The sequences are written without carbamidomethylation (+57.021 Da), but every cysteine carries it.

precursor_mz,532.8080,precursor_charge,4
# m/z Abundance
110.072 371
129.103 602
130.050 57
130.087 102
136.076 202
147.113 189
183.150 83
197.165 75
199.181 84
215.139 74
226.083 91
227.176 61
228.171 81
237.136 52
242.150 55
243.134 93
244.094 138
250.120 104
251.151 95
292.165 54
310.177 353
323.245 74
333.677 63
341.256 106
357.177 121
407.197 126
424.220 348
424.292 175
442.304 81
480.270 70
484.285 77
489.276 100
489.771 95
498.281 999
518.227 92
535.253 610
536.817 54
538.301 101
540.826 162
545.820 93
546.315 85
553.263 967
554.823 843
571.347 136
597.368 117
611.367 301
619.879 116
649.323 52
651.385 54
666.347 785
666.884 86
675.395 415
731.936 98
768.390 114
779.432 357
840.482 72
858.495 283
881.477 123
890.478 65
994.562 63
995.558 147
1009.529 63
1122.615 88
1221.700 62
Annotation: 147.113 (y1) | 310.177 (y2) | 424.220 (y3) | 553.263 (y4) | 666.347 (y5) | 333.677 (y5 2+) | 779.432 (y6) | 228.171 (b2) | 341.256 (b3) | 442.304 (b4) | 571.347 (b5) | 858.495 (b8) | 995.558 (b9) | 498.281 (b9 2+) | 554.823 (b10 2+) | 611.367 (b11 2+) | 675.395 (b12 2+) | 731.936 (b13 2+) | 129.103 (y1-H2O) | 130.087 (y1-NH3) | 292.165 (y2-H2O) | 407.197 (y3-NH3) | 535.253 (y4-H2O) | 649.323 (y5-NH3) | 323.245 (b3-H2O) | 424.292 (b4-H2O) | 840.482 (b8-H2O) | 489.276 (b9-H2O 2+) | 489.771 (b9-NH3 2+) | 545.820 (b10-H2O 2+) | 546.315 (b10-NH3 2+) | 666.884 (b12-NH3 2+) | 199.181 (LI-CO internal) | 215.139 (IT internal) | 226.083 (EN-H2O internal) | 227.176 (LI internal) | 237.136 (VH internal) | 242.150 (IQ internal) | 243.134 (LE internal) | 244.094 (EN internal) | 251.151 (HL internal) | 357.177 (LEN internal) | 110.072 (Imm-H) | 136.076 (Imm-Y)
Candidate peptides: {"KVITESTVHLIQLLENYK": "firm, 99%"}
Modifications: none
Chemical formula: C97H162N24O29
Theoretical neutral mass: 2127.1940 Da
Precursor error: +4.2 ppm
Explained intensity: 86%
Observed mass: 2127.203 Da
Order not shown by the fragments: K1-V2, S6-V8

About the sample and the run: Species of origin: Homo sapiens. Protease: trypsin. Precursor fragmentation: HCD.